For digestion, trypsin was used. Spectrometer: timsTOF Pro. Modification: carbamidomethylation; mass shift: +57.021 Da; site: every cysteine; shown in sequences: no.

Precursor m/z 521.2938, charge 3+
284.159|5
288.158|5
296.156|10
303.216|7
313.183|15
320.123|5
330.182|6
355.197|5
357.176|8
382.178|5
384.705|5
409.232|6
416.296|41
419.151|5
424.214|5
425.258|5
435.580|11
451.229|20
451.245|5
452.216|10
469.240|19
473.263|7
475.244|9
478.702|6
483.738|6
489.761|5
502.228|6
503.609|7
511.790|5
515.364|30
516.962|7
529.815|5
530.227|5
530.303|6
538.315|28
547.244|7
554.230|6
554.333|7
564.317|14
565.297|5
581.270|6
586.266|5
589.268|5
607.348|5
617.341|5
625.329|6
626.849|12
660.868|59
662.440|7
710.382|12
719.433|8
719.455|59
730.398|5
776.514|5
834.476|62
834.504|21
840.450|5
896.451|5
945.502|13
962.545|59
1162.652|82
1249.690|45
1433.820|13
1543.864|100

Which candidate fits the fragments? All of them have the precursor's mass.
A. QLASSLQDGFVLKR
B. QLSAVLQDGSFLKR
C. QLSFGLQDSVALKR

Best fit: A
The counts of b and y ions that match are 13 for A, 6 for B and 5 for C.

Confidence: very high, 99%
Interpreted peaks:
303.22  y2
416.30  y3
515.36  y4
662.44  y5
719.46  y6
834.48  y7
962.55  y8
538.32  y9 2+
1162.65  y10
1249.69  y11
660.87  y12 2+
1433.82  y13
313.18  b3
409.23  y7-NH3 2+
945.50  y8-NH3
473.26  y8-NH3 2+
296.16  b3-NH3
469.24  b5-H2O
710.38  b7-H2O
320.12  internal DGF
357.18  internal LQD